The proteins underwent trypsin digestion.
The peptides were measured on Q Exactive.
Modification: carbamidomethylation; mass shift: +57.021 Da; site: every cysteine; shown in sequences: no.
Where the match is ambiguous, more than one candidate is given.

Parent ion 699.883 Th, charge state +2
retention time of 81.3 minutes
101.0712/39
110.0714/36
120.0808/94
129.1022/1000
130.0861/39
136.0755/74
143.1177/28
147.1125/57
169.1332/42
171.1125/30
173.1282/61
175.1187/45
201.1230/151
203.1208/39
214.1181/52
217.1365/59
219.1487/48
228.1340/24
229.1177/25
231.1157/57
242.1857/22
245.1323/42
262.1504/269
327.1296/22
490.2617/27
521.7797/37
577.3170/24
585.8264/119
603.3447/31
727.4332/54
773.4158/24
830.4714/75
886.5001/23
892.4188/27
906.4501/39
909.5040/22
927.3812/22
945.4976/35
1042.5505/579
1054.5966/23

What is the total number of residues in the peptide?
Its length is 12 residues.

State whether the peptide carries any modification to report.
No, none to report.

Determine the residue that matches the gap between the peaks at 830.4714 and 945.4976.
A difference of 115.0262 is observed; it matches aspartate (D), residue mass 115.0269.

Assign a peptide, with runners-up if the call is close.
1. DIKPDNLLLDSR	very strong

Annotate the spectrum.
175.12: y1 | 201.12: a2 | 228.13: internal NL | 229.12: b2 | 242.19: internal IK | 262.15: y2 | 327.13: internal PDN | 490.26: y4 | 521.78: y9(2+) | 577.32: y10-NH3(2+) | 585.83: y10(2+) | 603.34: y5 | 830.47: y7 | 909.50: b8 | 945.50: y8 | 1042.55: y9

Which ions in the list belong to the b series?
b2 and b8.

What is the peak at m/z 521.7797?
Peak m/z 521.7797 -> y9(2+): the last 9 residues (PDNLLLDSR), charge 2+.

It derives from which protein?
non-specific serine/threonine protein kinase (stk38l, A0A671W1V2), residues 231 to 242; number of other genes with the same peptide: 1.